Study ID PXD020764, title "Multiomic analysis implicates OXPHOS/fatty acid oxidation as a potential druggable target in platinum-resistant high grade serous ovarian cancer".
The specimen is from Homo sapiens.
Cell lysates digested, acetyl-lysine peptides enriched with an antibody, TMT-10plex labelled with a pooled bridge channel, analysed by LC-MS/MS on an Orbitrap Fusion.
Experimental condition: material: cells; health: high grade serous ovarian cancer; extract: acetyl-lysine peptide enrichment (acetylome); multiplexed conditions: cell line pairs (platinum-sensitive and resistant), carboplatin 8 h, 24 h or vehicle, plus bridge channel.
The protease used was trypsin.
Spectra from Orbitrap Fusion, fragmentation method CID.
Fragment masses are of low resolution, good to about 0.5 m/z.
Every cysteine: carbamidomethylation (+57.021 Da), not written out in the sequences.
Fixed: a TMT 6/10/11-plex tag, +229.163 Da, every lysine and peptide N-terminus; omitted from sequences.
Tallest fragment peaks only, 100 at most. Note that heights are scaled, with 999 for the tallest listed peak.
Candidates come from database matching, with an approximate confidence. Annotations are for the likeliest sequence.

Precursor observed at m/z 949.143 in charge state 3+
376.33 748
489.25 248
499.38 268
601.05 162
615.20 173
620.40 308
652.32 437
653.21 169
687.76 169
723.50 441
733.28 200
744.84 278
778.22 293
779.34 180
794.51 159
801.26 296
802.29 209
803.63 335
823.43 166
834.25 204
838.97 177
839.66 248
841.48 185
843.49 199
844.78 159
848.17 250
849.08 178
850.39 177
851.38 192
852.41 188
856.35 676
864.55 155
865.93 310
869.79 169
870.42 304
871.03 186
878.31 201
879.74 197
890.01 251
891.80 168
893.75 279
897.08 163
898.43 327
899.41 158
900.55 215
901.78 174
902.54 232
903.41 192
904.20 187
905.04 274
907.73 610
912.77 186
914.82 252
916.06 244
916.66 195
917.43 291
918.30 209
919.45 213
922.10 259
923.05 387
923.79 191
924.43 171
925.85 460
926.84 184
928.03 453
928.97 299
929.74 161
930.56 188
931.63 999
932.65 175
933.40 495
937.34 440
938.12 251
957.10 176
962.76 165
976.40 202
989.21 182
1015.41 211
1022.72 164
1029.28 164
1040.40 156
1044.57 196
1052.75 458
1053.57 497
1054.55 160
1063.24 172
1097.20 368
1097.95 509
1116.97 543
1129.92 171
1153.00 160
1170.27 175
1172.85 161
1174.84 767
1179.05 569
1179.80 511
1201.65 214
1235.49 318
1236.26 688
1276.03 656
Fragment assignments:
376.33: y1 +K
652.32: y3 +YL
723.50: y4 +A
620.40: y9^2+
1053.57: b7
803.63: b11^2+
838.97: b12^2+ +A
1097.20: b17^2+
1235.49: b19^2+ +YL
1052.75: b16-H2O^2+
653.21: y3 isotope
1054.55: b7 isotope
Potential peptides:
1) ENAAYFQFFEEAQSTEAYLK picked at isotope +1 (confidence 40%)
2) ENAAYFQFFEEAQ[Deamidated]STEAYLK (confidence 30%)
3) ENAAYFQ[Deamidated]FFEEAQSTEAYLK (confidence 10%)
4) something else (confidence 20%)
Protein match: Desmoplakin (DSP, P15924)